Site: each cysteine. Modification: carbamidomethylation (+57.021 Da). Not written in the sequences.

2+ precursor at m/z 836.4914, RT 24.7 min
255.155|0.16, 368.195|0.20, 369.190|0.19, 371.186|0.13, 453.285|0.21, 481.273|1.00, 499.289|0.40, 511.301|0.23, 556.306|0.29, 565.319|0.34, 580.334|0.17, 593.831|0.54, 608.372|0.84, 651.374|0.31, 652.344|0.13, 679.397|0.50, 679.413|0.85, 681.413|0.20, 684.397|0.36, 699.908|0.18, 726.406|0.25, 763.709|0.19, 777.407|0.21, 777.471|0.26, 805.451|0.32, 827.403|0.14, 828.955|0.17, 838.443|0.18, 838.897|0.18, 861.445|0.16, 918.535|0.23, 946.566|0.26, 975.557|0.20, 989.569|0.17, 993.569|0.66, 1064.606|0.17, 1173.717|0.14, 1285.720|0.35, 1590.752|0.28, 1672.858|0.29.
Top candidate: GGITAVAALVLLGALWF [speculative]
Peak identities: [(481.27, "b6-H2O"), (499.29, "b6"), (918.54, "y8"), (1173.72, "y11")]

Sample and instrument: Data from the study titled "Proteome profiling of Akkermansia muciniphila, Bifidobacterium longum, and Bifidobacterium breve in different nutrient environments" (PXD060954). The sample analysed here came from Akkermansia muciniphila ATCC BAA-835. Cell pellets lysed in 8 M urea, reduced, FASP alkylation and trypsin digestion, C18 ZipTip desalting; nanoElute C18 (25 cm Aurora) separation on a timsTOF Pro in positive DDA-PASEF mode; spectral counting (NSAF) quantification. Recorded for this sample: strain: ATCC BAA-835; treatment: monoculture; medium: BHI base medium; material: cell pellet; time: 24 h. Digestion enzyme: trypsin. Run on timsTOF Pro.